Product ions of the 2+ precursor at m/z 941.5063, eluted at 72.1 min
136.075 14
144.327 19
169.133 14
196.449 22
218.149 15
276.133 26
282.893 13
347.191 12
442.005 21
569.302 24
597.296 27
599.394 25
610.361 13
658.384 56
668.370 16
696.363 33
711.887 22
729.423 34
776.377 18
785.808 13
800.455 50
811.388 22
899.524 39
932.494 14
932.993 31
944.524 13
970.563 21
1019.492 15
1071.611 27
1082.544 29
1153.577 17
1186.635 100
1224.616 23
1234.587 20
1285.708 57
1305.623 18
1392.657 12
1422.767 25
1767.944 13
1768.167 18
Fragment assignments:
- 658.384: y6
- 729.423: y7
- 800.455: y8
- 899.524: y9
- 970.563: y10
- 1071.611: y11
- 1186.635: y12
- 1285.708: y13
- 1422.767: y14
- 711.887: y14 2+
- 597.296: b6
- 696.363: b7
- 811.388: b8
- 1082.544: b11
- 1153.577: b12
- 1224.616: b13
- 569.302: a6
- 668.370: a7
- 932.494: precursor-H2O 2+
- 932.993: precursor-NH3 2+
Proposed peptides:
#1 ALSTSHVDTAVAAPSSVLR: very strong
Chemical formula: C80H136N24O28; Mass error: +1.3 ppm; Intensity explained: 66%; Bond coverage: 9 of 18; From protein: Polypyrimidine tract-binding protein 1 (PTBP1, A0A671UKX6); Protein positions: 192-210; Measured neutral mass: 1880.998 Da; Order not shown by the fragments: A1-S5, P14-R19

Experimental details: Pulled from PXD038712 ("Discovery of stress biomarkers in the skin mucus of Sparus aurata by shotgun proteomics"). The sample derives from Sparus aurata. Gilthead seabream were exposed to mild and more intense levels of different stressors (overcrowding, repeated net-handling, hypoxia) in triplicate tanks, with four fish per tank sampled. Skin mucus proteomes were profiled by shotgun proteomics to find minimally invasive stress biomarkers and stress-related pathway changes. Conditions of this sample: material: skin mucus; treatment: repeated net-handling. Peptides were produced with trypsin as the protease. Which instrument? Q Exactive.